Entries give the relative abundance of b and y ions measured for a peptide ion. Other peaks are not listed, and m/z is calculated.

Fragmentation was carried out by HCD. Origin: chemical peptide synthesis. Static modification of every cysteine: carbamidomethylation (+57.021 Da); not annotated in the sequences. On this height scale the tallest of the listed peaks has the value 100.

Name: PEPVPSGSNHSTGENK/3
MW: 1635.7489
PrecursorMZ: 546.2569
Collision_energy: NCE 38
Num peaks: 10
147.113 34 y1
227.103 100 b2
261.156 40 y2
386.683 10 y7^2
447.220 15 y4
559.247 39 y11^2
607.773 88 y12^2
635.299 38 y6
772.358 19 y7
1030.455 10 y10

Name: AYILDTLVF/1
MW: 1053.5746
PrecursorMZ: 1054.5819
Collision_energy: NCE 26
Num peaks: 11
235.108 21 b2
265.155 8 y2
348.192 60 b3
461.276 30 b4
479.286 3 y4
576.303 28 b5
594.313 1 y5
677.350 100 b6
707.397 2 y6
790.435 62 b7
889.503 39 b8

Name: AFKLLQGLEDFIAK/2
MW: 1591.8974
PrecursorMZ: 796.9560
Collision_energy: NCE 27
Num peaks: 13
147.113 44 y1
218.150 53 y2
347.208 23 b3
460.292 89 b4
478.302 35 y4
573.376 71 b5
593.329 21 y5
687.903 87 y12^2
722.372 31 y6
892.477 100 y8
1020.536 44 y9
1133.620 81 y10
1246.704 74 y11

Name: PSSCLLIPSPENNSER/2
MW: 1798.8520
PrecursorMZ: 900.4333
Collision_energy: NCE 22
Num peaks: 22
175.119 1 y1
185.092 1 b2
272.124 1 b3
432.155 2 b4
505.237 1 y4
545.239 6 b5
619.279 1 y5
658.323 23 b6
764.875 1 y13^2
771.407 56 b7
808.391 1 y14^2
845.375 3 y7
868.460 1 b8
932.407 2 y8
955.492 2 b9
1029.460 100 y9
1142.544 14 y10
1181.587 1 b11
1255.628 6 y11
1368.712 1 y12
1528.742 1 y13
1625.748 1 b15

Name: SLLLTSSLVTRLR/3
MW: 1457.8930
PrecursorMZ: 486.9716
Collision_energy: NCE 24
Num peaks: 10
175.119 1 y1
201.123 23 b2
288.203 1 y2
314.207 11 b3
422.772 2 y7^2
466.288 7 y8^2
516.812 40 y9^2
573.354 60 y10^2
629.896 100 y11^2
642.898 1 b12^2

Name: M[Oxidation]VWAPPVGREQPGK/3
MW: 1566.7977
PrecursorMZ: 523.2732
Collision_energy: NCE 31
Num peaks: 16
147.113 3 y1
204.134 1 y2
247.111 9 b2
301.187 6 y3
433.190 6 b3
484.270 12 y9^2
504.228 2 b4
532.796 100 y10^2
568.315 19 y11^2
661.354 9 y12^2
710.888 2 y13^2
771.411 2 y7
870.479 2 y8
967.532 13 y9
1064.585 8 y10
1135.622 1 y11

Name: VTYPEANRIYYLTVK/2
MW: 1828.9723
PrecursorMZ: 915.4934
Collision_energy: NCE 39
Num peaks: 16
147.113 100 y1
201.123 53 b2
246.181 50 y2
347.229 41 y3
460.313 13 y4
623.376 4 y5
733.904 13 y12^2
931.463 17 b8
1044.547 5 b9
1207.611 23 b10
1240.705 16 y10
1369.747 11 y11
1370.674 21 b11
1466.800 64 y12
1483.758 8 b12
1629.864 5 y13

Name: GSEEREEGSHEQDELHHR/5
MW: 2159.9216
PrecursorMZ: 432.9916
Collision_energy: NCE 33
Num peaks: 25
145.061 18 b2
156.593 8 y2^2
175.119 68 y1
225.122 62 y3^2
281.664 39 y4^2
312.178 100 y2
346.185 16 y5^2
400.855 20 y9^3
403.699 5 y6^2
429.866 3 y10^3
448.873 16 y11^3
449.237 73 y3
467.728 5 y7^2
491.887 6 y12^3
532.249 22 y8^2
562.321 12 y4
600.779 14 y9^2
629.949 6 y15^3
672.806 4 y11^2
688.290 7 b6
691.363 8 y5
737.327 4 y12^2
800.311 6 b14^2
806.390 11 y6
817.332 14 b7

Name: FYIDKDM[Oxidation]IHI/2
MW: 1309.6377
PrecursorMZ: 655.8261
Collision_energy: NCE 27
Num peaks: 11
132.102 9 y1
269.161 44 y2
311.139 100 b2
500.760 60 y8^2
582.292 51 y9^2
590.279 43 b9^2
772.402 33 y6
782.372 12 b6
887.429 91 y7
1000.513 93 y8
1042.491 27 b8

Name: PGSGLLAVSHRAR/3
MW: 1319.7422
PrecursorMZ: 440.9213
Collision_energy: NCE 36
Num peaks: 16
155.081 34 b2
175.119 58 y1
242.114 4 b3
246.156 9 y2
313.678 3 y5^2
363.212 4 y6^2
398.730 12 y7^2
455.272 23 y8^2
460.253 5 b10^2
511.815 4 y9^2
540.325 11 y10^2
583.841 36 y11^2
612.352 100 y12^2
626.348 4 y5
725.417 10 y6
796.454 10 y7

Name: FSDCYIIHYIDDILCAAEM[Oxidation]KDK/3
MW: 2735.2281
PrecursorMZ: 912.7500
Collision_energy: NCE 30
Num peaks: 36
147.113 24 y1
235.108 35 b2
262.140 18 y2
350.135 22 b3
390.235 19 y3
484.712 41 y8^2
510.165 11 b4
518.732 9 b8^2
537.270 21 y4
541.254 40 y9^2
597.797 6 y10^2
600.263 6 b9^2
655.310 8 y11^2
666.313 27 y5
673.229 16 b5
737.350 51 y6
771.832 69 b12^2
786.313 20 b6
808.387 71 y7
828.374 9 b13^2
850.897 16 y14^2
919.427 36 y15^2
968.418 100 y8
975.969 20 y16^2
1032.511 10 y17^2
1036.456 18 b8
1081.502 45 y9
1114.042 9 y18^2
1199.519 19 b9
1295.569 26 b21^2
1309.613 14 y11
1312.603 13 b10
1424.640 15 y12
1537.724 10 y13
1542.657 27 b12
1655.741 12 b13

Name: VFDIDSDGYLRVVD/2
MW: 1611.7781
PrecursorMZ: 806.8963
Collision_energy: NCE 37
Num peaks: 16
134.045 2 y1
233.113 3 y2
247.144 48 b2
362.171 100 b3
488.283 17 y4
590.282 6 b5
601.367 16 y5
764.430 6 y6
821.452 100 y7
936.479 17 y8
1023.511 67 y9
1138.537 68 y10
1251.622 26 y11
1281.611 4 b11
1366.649 35 y12
1513.717 5 y13

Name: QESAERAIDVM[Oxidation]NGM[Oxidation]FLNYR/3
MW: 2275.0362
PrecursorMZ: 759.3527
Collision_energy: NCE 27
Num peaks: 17
175.119 29 y1
258.108 31 b2
338.182 20 y2
452.225 53 y3
500.738 20 b9^2
565.309 46 y4
589.260 23 y9^2
701.321 20 b6
712.378 83 y5
916.435 64 y7
930.940 25 y15^2
966.459 57 y16^2
1000.469 53 b9
1009.975 100 y17^2
1030.477 81 y8
1177.513 33 y9
1246.573 17 b11

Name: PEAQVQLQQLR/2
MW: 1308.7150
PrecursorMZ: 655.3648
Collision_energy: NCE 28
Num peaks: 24
175.119 16 y1
227.103 79 b2
288.203 12 y2
298.140 49 b3
393.235 1 y6^2
416.262 21 y3
426.198 54 b4
442.769 2 y7^2
506.799 2 y8^2
525.267 36 b5
542.317 8 y9^2
544.320 38 y4
606.838 3 y10^2
653.325 14 b6
657.404 47 y5
766.409 9 b7
785.463 100 y6
884.531 68 y7
894.468 5 b8
1012.590 37 y8
1022.527 4 b9
1083.627 78 y9
1135.611 2 b10
1212.670 17 y10